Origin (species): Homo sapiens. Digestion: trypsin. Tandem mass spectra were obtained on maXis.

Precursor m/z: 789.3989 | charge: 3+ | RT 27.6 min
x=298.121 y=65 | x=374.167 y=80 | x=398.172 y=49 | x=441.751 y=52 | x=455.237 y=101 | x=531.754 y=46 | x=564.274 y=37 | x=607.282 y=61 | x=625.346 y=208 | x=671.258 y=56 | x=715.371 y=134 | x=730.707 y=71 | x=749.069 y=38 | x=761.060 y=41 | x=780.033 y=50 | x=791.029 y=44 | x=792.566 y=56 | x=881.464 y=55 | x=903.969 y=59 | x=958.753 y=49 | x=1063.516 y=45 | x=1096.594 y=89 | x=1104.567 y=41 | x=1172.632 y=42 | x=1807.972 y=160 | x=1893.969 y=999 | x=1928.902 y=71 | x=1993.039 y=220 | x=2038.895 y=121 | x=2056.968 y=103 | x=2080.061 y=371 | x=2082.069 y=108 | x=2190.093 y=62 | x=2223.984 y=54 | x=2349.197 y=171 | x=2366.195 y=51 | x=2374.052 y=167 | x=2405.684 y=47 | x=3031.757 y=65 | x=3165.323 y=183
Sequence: no confident match